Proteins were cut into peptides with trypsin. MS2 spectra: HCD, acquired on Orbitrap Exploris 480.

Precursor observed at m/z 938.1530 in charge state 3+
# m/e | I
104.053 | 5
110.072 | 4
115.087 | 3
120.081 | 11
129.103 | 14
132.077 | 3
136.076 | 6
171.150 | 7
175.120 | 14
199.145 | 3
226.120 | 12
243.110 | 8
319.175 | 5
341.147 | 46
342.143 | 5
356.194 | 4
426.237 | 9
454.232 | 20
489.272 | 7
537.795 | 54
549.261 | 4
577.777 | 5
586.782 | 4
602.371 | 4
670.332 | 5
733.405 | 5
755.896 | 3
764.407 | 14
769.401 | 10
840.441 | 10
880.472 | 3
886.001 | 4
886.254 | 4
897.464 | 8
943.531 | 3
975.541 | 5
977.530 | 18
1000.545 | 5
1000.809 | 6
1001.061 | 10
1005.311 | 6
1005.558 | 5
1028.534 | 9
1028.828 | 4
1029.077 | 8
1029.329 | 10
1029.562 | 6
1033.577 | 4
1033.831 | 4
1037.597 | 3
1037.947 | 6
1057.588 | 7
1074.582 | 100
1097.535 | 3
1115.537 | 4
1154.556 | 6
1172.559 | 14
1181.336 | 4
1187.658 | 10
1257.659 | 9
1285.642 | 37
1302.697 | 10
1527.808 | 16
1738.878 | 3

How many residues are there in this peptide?
Residue count: 27.

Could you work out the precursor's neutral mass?
That works out to 2811.437 Da: (m/z − 1.00728) × 3.

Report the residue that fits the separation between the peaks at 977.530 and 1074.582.
The residue mass of proline (P) is 97.053, which matches the gap of 97.052.

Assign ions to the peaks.
175.120 → y1 +R
319.175 → y3 +GS
602.371 → y6 +LAV
733.405 → y7 +M
880.472 → y8 +F
977.530 → y9 +P
1074.582 → y10 +P
537.795 → y10++
1187.658 → y11 +L
1302.697 → y12 +D
1527.808 → y14 +PQ
764.407 → y14++
670.332 → b6
769.401 → b7 +V
840.441 → b8 +A
897.464 → b9 +G
1115.537 → b11 +MS
1172.559 → b12 +G
586.782 → b12++
1285.642 → b13 +L
1738.878 → b17
755.896 → y14-NH3++
1097.535 → b11-H2O
549.261 → b11-H2O++
1154.556 → b12-H2O
577.777 → b12-H2O++
226.120 → int. PQ
341.147 → int. PQD
454.232 → int. LPQD
104.053 → imm. M
110.072 → imm. H
120.081 → imm. F

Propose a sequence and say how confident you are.
LGQHSFVAGMSGLPQDLPPFMLAVGSR 99%

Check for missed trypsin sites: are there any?
Missed cleavages: none.